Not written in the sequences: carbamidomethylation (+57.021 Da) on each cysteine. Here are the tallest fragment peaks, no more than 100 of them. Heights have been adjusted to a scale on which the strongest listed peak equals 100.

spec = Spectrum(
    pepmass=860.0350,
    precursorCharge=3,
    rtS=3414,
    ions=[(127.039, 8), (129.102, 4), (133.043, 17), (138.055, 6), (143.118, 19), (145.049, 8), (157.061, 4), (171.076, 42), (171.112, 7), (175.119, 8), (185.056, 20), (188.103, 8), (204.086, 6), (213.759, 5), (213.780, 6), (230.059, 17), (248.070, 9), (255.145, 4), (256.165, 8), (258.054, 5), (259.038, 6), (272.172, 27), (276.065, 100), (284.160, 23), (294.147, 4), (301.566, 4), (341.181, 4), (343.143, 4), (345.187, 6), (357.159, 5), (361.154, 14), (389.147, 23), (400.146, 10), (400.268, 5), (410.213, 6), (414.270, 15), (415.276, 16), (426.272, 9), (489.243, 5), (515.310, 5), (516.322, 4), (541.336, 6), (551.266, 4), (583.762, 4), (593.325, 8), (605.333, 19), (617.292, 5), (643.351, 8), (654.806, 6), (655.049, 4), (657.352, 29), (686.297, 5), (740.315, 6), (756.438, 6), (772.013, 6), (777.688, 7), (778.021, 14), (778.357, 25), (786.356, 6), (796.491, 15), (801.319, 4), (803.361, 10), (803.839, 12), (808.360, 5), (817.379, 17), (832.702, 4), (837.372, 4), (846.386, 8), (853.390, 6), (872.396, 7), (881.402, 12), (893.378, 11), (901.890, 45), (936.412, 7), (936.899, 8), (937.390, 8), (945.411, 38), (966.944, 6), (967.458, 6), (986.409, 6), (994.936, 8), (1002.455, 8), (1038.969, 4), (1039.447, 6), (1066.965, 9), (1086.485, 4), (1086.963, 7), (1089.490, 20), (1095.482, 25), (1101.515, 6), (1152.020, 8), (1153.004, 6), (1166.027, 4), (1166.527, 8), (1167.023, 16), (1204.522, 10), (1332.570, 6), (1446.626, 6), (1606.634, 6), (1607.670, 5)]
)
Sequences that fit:
1) CDIGGSVSPVCNQDSGQCPCKPR, secure
Modifications: only the fixed ones
Elemental formula: C100H164N34O38S4
Bond coverage: 17 of 22
From protein: Laminin subunit alpha (DPMN_105211, A0A9D4HB69)
Location: 830-852
Neutral mass: 2577.083 Da
Termini: one end was not made by the enzyme
Order taken from the database: C1-D2, G5-S6, P9-V10, G16-Q17, P19-C20
Fragment assignments: y1 at 175.12 | y2 at 272.17 | y3 at 400.27 | y5 at 657.35 | y6 at 817.38 | y8 at 1002.46 | y9 at 1089.49 | y10 at 1204.52 | y11 at 1332.57 | y12 at 1446.63 | y13 at 1606.63 | y13++ at 803.84 | y15++ at 901.89 | y16++ at 945.41 | y17++ at 994.94 | y19++ at 1066.97 | y20++ at 1095.48 | y21++ at 1152.02 | b2 at 276.07 | b3 at 389.15 | y2-NH3 at 255.15 | y15-NH3++ at 893.38 | y16-H2O++ at 936.41 | y16-NH3++ at 936.90 | y17-NH3++ at 986.41 | y20-H2O++ at 1086.49 | y20-NH3++ at 1086.96 | b2-H2O at 258.05 | a1 at 133.04 | a2 at 248.07 | a3 at 361.15 | int IG-CO at 143.12 | int IG at 171.11 | int VSP at 284.16 | int PVC at 357.16

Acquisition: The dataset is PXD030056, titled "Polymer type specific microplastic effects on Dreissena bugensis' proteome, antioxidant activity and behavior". Sampled organism(s): Dreissena rostriformis bugensis. Sample details: material: digestive gland. The sample was digested using trypsin. The data come from Q Exactive HF-X.